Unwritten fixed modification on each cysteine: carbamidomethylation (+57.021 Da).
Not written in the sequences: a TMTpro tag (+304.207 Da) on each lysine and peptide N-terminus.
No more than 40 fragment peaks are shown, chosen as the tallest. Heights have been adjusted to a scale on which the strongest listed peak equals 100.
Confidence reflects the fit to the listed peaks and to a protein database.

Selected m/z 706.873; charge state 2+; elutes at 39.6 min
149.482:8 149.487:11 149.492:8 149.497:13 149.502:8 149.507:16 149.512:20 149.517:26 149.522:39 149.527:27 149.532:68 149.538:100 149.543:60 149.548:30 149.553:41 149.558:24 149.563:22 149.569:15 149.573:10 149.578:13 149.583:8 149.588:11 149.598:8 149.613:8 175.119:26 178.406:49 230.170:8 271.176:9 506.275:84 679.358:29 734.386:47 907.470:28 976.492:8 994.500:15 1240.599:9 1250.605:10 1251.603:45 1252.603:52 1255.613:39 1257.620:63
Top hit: STADLDSMLR (75%)
Neutral mass: 1411.731 Da
Peak labels: 175.119 = y1 | 271.176 = y2-NH3 | 506.275 = y4 | 679.358 = b4 | 734.386 = y6 | 907.470 = b6 | 976.492 = b7-H2O | 994.500 = b7

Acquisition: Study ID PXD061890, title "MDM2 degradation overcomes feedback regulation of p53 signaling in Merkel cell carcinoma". The biological material was derived from Homo sapiens. Peptides were produced with trypsin as the protease. Note that the data were acquired on Orbitrap Fusion Lumos with HCD fragmentation.